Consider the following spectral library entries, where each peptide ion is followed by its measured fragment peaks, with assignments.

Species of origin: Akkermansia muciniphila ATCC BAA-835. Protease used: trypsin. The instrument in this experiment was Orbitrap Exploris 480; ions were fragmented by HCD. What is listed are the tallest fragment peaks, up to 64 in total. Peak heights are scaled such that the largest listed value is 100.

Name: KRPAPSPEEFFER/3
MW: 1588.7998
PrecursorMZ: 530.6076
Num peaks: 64
102.0551 5 imm(E)
115.0867 8
120.0812 15 imm(F)
129.1022 5
141.1025 6 internal-PA-CO
157.0968 6
169.0979 8 internal-PA
175.1191 27 y1
199.1077 16 internal-PE-CO
227.1027 30 internal-PE
261.6800 13
268.1771 12 b2-NH3
275.6768 27 b5(2+)
285.2050 11 b2
296.6820 11
304.1623 11 y2
305.1954 11
310.1871 6 b6-H2O(2+)
310.6773 5 b6-NH3(2+)
319.1923 27 b6(2+)
344.7141 5
356.1441 12 internal-PEE
358.7141 11 b7-H2O(2+)
367.7184 22 b7(2+)
418.2440 8
423.7322 9
425.3018 5
432.2382 22 b8(2+)
436.2671 15 b4-NH3
451.2292 42 y3
452.2397 8
453.2930 36 b4
468.2167 21 y7-H2O(2+)
477.2216 86 y7(2+)
488.2488 5 b9-NH3(2+)
496.7607 12 b9(2+)
518.5980 6
524.6011 8 p-H2O(3+)
524.9399 11 p-H2O(3+) M+1
540.3250 11
550.3434 6 b5
591.3728 8
598.2986 71 y4
602.3423 9
607.3708 8
609.3809 26 a6
619.3672 72 b6-H2O
637.3775 74 b6
639.3885 4
675.3457 6
709.3274 13 y5-H2O
727.3395 100 y5
766.4238 6
838.3724 22 y6-H2O
856.3839 74 y6
858.4040 6
863.4772 11 b8
917.4124 7
936.4089 5 y7-NH3
953.4368 75 y7
953.6741 5
992.5204 7 b9
993.5088 5
1040.4684 17 y8
Conf.: high

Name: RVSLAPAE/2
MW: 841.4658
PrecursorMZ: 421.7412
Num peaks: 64
102.0552 7 imm(E)
104.0531 6
110.0714 5
112.0878 2 imm(R-NH3)
113.0709 3
120.0807 8
127.0865 4
129.1022 37
130.0498 7 y1-H2O
130.0864 8
136.0757 8
141.1019 8
147.1127 12
148.0601 22 y1
155.0812 6
158.0924 3
169.0970 14
171.1496 2
175.1190 17
199.1803 5
219.0979 5 y2
221.1288 4
240.1333 3 internal-APA
242.1138 4
242.1867 2
249.1241 3
272.1718 5
275.2083 6
313.1905 2
316.1505 23 y3
325.1878 2
341.1837 3
343.2075 2 b3
355.1633 2
356.2057 5
369.2265 3
379.2094 4
389.2915 2
406.2103 2
412.7751 6
427.2698 3
428.2967 5 a4
455.2658 2
456.2937 14 b4
487.2638 3
488.2864 2
491.6608 3
499.3356 28 a5
502.3820 2
527.3299 100 b5
568.3505 2
583.3569 5
601.4448 3
614.3506 7
616.3796 7
667.4232 17 a7
668.4352 8
688.4845 7
695.4190 17 b7
711.4041 4
725.4166 2
729.4557 2
744.4969 4
745.5102 21
Conf.: high

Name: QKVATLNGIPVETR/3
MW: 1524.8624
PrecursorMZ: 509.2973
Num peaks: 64
101.0711 2 a1
104.0526 5
110.0711 3
129.1022 5
141.1018 3
147.1129 2
149.0739 3
169.0973 2
169.1337 4 internal-PV-CO
172.0719 2 internal-NG
175.1182 3 y1
183.1491 6
186.1236 13
197.1285 4 internal-PV
201.1232 2
214.1185 2
240.1345 2 b2-NH3
260.1065 10
270.1236 2
276.1664 8 y2
287.1497 3
301.1685 22 y5(2+)
397.7295 3 b8-H2O(2+)
398.2219 3 b8-NH3(2+)
405.2087 6 y3
406.7330 2 b8(2+)
431.7600 3
435.7160 4
440.7679 2
459.2686 2
491.2576 2
499.7633 9
500.2586 20
504.2767 7 y4
537.2891 3
576.8307 3
577.3240 2
584.3055 4 y5-NH3
589.3058 9
601.3298 100 y5
607.3301 3
632.8417 4
643.3773 9
644.3787 9
675.3746 2
702.3875 8
746.8995 3
756.4614 3
757.4662 6
760.3962 2
771.4400 4 y7
776.4280 2
777.4280 3
778.4183 3
790.3861 3
794.4516 7 b8-H2O
795.4415 9 b8-NH3
796.4302 4
804.9226 4
805.4291 6
812.4632 13 b8
861.4677 3
900.4885 2
1127.6104 3
Conf.: high

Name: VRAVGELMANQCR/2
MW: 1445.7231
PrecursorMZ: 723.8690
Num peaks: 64
101.0708 17 imm(Q)
110.0712 67
120.0807 25
129.1020 26
175.1190 29 y1
193.1082 12
217.1370 18
227.1015 11
239.1505 24 b2-NH3
256.1768 11 b2
269.1071 25
310.1877 15 b3-NH3
364.1792 13
382.1907 88
384.1902 9
513.2310 19
524.2732 10
532.7734 8
540.2375 8
560.7808 8
591.2711 10 y5
600.8003 27
601.3012 100
612.3481 13 b6
626.3113 9
627.3113 9
630.3415 14
657.8406 15
661.3474 19
665.8210 9 y12-NH3(2+)
698.3530 9
705.8491 9
706.3424 17
706.8655 17
714.8621 18 p-H2O(2+)
715.3568 41 p-NH3(2+)
718.3886 9
719.4040 10
748.3740 25
749.3772 26
773.8943 9
774.3912 15
809.3426 17
809.8480 32
819.4094 46
820.4139 58
835.3936 26 y7
856.4759 15 b8
859.3821 14
859.8820 19
927.5052 14 b9
932.4986 54
932.9045 13
933.4984 87
935.4815 10
1021.4539 35 y9
1041.5569 12 b10
1063.5361 38
1064.5387 90
1120.5325 26 y10
1121.5498 20
1191.5580 45 y11
1201.5919 18
1272.6255 12 b12
Conf.: high

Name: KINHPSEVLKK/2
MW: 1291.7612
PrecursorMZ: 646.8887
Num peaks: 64
101.0710 3
104.0526 6
129.1021 44 y1-H2O
130.0857 4 y1-NH3
147.1123 10 y1
175.1193 8
214.1544 7
240.1334 4
242.1494 9
242.1832 4 b2
252.1088 5
257.1603 5
258.1455 8
260.1051 9
275.1703 14
275.2069 10 y2
288.1193 3
355.1803 3
356.1614 6
359.2377 4
373.1896 11
388.2926 3 y3
389.1837 3
406.2116 39
413.2000 2 internal-PSEV
439.2445 3
453.2451 4 b8(2+)
465.2920 4 a4
472.2331 3
476.2578 3 b4-NH3
483.2404 9
487.3565 3 y4
493.2856 19 b4
501.2472 12
517.7820 4 y9-NH3(2+)
526.2968 16 y9(2+)
540.2290 5
540.7311 6
573.8311 5 b10(2+)
582.8453 11 y10(2+)
596.7723 3
597.2798 4
602.3240 6
611.3290 4
612.3130 3
613.3010 3
628.3317 5
629.3412 65
630.3273 100
637.8776 6 p-H2O(2+)
638.3781 16 p-NH3(2+)
654.3734 3
703.4276 3 y6
800.4868 30 y7
806.4127 5 b7
905.4751 13 b8
937.5467 7 y8
990.5743 4 a9
1001.5253 2 b9-NH3
1018.5677 31 b9
1051.5957 12 y9
1146.6584 7 b10
1164.6713 3 y10
1175.6398 3
Conf.: high

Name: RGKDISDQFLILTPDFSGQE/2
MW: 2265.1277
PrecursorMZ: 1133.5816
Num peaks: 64
129.1022 12
169.1335 9
173.0917 5
197.1282 6
201.0874 8
212.1028 8
243.1455 5
268.1646 11
276.1184 5 y2
325.1870 6
360.1561 7 internal-PDF
420.1773 8
444.1781 5
447.1855 8 internal-PDFS
457.2515 8 b4
473.2632 13
521.2371 6
567.2363 8 y5
580.8057 5 b10(2+)
632.2668 12 internal-PDFSGQ
637.3490 9 b11(2+)
663.3882 6
663.8915 9
700.3643 10
733.3167 5
744.4256 5
761.3030 6 y7-H2O
762.2976 10 y7-NH3
772.3946 21 b7
779.3201 100 y7
880.3674 39 y8
900.4563 6 b8
945.5270 56
946.5287 62
993.4523 13 y9
1026.5420 6
1047.5258 9 b9
1058.6095 11
1059.6121 11
1060.6003 9
1124.5780 7
1125.0629 8 p-NH3(2+)
1129.6412 12
1130.6527 14
1160.6041 20 b10
1172.1056 9
1213.6097 5
1245.6984 11 a11
1273.6912 39 b11
1278.6671 5
1279.1725 10
1279.6578 10
1308.1527 5
1325.7728 10
1326.7742 16
1358.7493 12
1386.7755 42 b12
1413.7874 5
1443.7961 13
1444.7754 7
1459.8033 6
1469.8065 17 b13-H2O
1487.8203 43 b13
1699.8868 6 b15
Conf.: fairly high